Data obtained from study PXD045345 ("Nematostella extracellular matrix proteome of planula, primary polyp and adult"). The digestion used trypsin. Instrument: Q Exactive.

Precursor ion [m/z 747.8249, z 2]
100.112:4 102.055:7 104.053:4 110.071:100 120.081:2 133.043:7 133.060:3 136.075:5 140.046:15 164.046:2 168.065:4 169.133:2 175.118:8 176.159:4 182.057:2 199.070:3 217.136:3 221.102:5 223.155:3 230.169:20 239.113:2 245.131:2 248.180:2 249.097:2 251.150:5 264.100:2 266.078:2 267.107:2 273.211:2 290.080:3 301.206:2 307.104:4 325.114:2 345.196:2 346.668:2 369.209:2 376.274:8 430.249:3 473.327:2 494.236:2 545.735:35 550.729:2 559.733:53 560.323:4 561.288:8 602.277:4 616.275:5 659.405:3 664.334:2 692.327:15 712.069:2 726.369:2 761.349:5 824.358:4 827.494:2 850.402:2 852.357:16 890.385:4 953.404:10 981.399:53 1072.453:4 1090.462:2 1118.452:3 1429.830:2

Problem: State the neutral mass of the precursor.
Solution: 1493.635 Da. Working: subtract the proton mass 1.00728 from the m/z, then multiply by 2.

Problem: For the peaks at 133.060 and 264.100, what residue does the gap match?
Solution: Subtraction gives 131.040, which matches the residue mass of methionine (M) (131.040).

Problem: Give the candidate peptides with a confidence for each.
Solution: [+229.1629]-AEMMC[+57.0215]EHLMN
Chance of being right: 99%

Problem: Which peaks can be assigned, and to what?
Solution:
Imm-H 110.071
b7++ 559.733
b6+ 981.399
cleaved tag 230.169
b5+ 852.357
b4+ 692.327
a6+ 953.404
b3+ 561.288
Imm-C(cam) 133.043
Imm-E 102.055
b8++ 616.275
int(HL) 251.150
a5+ 824.358
Imm-M 104.053
y1+ 133.060
int(C[+57.0215]E) 290.080
int(HL-CO) 223.155
b2+ 430.249
int(LM-CO) 217.136
b7+ 1118.452
int(LM) 245.131
b1+ 301.206
y2+ 264.100
int(EH) 267.107
int(EH-H2O) 249.097
a1+ 273.211
int(EH-CO) 239.113
a4+ 664.334
a7+ 1090.462
b7-H2O++ 550.729